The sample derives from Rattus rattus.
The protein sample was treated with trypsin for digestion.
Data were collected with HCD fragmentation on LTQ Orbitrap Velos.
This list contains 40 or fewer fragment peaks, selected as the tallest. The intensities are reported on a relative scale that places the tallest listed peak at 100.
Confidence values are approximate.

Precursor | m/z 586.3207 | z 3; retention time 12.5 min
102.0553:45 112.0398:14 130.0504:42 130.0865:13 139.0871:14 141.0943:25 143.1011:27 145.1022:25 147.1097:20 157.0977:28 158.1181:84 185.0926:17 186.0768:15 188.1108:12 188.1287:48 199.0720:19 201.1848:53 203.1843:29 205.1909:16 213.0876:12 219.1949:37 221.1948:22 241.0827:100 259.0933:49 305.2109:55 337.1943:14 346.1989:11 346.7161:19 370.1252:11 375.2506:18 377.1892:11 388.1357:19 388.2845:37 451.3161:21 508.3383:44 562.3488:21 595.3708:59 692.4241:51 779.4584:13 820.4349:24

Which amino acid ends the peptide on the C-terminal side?
K, that is, lysine.

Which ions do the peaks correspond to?
241.0827 b2-H2O, 595.3708 y3, 305.2109 whole tag, 692.4241 y4, 259.0933 b2, 102.0553 a1, 508.3383 y2, 130.0504 b1, 157.0977 internal SP-CO, 820.4349 b4, 562.3488 internal EK[+304.2054], 451.3161 y1, 346.7161 y4(2+), 388.1357 b3, 185.0926 internal SP, 779.4584 y5, 370.1252 b3-H2O

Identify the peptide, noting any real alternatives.
[+42.0106]-SEEK[+304.2054]ASSPSGK[+304.2054], probability 99%

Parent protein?
Threonine--tRNA ligase 1, cytoplasmic (Tars1, Q5XHY5, Rattus norvegicus), residues 2 to 12.

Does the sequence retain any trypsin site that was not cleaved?
Number missed: 1, directly after K4.